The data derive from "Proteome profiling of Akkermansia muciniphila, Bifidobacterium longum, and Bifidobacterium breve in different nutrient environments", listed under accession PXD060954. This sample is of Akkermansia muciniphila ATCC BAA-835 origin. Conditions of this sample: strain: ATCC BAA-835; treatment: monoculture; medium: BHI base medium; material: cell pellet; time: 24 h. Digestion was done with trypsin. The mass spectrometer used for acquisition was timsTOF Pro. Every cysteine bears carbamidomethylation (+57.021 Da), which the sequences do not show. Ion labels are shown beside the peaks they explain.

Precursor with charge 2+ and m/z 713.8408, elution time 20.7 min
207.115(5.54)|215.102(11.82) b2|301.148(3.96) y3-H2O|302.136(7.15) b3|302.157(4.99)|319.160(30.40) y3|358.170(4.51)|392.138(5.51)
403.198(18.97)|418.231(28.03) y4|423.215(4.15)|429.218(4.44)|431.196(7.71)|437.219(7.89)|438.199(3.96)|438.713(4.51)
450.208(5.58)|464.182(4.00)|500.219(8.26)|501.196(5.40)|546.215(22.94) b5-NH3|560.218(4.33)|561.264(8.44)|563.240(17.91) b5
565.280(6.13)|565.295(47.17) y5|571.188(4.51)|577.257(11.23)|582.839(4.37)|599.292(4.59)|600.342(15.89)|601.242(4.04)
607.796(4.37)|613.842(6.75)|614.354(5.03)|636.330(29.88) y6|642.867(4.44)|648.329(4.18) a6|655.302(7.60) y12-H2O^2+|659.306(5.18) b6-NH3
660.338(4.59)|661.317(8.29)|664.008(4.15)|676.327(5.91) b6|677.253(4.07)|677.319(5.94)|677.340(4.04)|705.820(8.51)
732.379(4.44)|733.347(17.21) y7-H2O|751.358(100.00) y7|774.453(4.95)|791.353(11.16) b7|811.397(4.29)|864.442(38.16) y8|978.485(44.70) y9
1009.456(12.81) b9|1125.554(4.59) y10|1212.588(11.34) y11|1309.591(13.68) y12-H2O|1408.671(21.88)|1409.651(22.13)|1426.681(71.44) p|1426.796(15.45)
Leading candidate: VDSFNIDAFVN[Deamidated]GK
Confidence: 95%
Calculated monoisotopic mass: 1425.6776 Da
Bond coverage: 9 of 12
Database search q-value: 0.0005
Protein match: alpha-L-fucosidase (Amuc_0392, B2UNB9)
Organism: Akkermansia muciniphila